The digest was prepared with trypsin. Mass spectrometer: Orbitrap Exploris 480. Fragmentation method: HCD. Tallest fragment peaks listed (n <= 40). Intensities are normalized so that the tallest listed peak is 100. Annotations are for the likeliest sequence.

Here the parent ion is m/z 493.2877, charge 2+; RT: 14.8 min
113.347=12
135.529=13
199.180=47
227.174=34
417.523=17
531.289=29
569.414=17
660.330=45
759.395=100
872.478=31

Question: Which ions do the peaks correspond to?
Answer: 531.289 is y4+, 660.330 is y5+, 759.395 is y6+, 872.478 is y7+, 227.174 is b2+, 199.180 is a2+

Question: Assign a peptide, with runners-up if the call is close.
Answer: {"ILVEVQER": 0.99}

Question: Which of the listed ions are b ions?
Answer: b2.

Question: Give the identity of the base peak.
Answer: The annotation at m/z 759.395 is y6+, which stands for the last 6 residues (VEVQER), charge 1+.

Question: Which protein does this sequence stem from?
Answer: Lon protease (lon, A0A4P9CDE1), residues 91 to 98.

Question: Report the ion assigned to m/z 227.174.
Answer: The peak at m/z 227.174 comes from b2+, that is, the first 2 residues (IL), charge 1+.